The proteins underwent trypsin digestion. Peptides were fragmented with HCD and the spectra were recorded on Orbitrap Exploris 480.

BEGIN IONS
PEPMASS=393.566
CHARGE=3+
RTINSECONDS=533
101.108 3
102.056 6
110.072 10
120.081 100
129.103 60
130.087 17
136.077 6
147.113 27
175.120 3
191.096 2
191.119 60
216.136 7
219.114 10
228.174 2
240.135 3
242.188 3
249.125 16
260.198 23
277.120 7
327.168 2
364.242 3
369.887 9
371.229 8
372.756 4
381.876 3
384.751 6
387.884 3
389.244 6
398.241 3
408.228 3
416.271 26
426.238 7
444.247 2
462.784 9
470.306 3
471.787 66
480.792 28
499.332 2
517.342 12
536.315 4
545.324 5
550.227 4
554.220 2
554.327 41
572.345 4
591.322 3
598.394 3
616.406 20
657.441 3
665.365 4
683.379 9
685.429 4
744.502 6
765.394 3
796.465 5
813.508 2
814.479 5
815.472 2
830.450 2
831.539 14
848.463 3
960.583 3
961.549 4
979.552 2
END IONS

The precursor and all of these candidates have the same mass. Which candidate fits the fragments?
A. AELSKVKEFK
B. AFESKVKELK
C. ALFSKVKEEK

Option: B; peptide: AFESKVKELK. b and y ions with a match: 2 for A, 13 for B and 2 for C.

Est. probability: 0.99
Marked peaks: 101.108 immonium K; 102.056 immonium E; 120.081 immonium F; 129.103 y1-H2O; 130.087 y1-NH3; 147.113 y1; 191.119 a2; 216.136 internal SK; 219.114 b2; 228.174 internal KV; 242.188 y2-H2O; 249.125 internal FE-CO; 260.198 y2; 277.120 internal FE; 364.242 y6-NH3(2+); 369.887 y9(3+); 371.229 y3-H2O; 372.756 y6(2+); 389.244 y3; 416.271 y7(2+); 444.247 internal ESKV; 471.787 y8-H2O(2+); 480.792 y8(2+); 499.332 y4-H2O; 517.342 y4; 545.324 y9-H2O(2+); 554.327 y9(2+); 598.394 y5-H2O; 616.406 y5; 744.502 y6; 831.539 y7; 960.583 y8